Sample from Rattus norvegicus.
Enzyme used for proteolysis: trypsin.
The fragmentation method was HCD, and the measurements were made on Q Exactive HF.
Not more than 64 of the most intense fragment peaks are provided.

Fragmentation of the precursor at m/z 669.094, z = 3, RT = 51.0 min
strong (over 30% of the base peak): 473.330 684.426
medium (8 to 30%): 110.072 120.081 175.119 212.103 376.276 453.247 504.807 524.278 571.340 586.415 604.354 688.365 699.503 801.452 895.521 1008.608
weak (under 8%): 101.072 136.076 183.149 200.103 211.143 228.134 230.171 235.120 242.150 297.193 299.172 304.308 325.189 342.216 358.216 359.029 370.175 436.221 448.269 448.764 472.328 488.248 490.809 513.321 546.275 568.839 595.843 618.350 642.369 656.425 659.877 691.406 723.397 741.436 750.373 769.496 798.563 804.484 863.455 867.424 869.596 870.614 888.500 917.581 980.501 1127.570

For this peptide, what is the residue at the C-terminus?
That is lysine (K).

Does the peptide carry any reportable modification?
Yes, as follows: a TMT 6/10/11-plex tag on the N-terminus and a TMT 6/10/11-plex tag on K15.

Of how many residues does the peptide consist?
A total of 15 residues.

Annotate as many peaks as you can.
- y_1 +K[+229.1629], 376.276
- y_2 +P, 473.330
- y_3 +L, 586.415
- y_4 +L, 699.503
- y_5 +V, 798.563
- y_6 +A, 869.596
- b_4, 571.340
- b_5 +L, 684.426
- b_7 +PN, 895.521
- b_8 +I, 1008.608
- internal LP-CO, 183.149
- internal QA, 200.103
- internal LP, 211.143
- internal PN, 212.103
- internal NI, 228.134
- internal IQ, 242.150
- internal QAV, 299.172
- internal LPN, 325.189
- internal PNIQ, 453.247
- immonium Q, 101.072
- whole tag, 230.171

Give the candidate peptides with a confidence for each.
{"[+229.1629]-QGGVLPNIQAVLLPK[+229.1629]": 0.99}

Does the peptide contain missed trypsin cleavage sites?
No missed cleavages.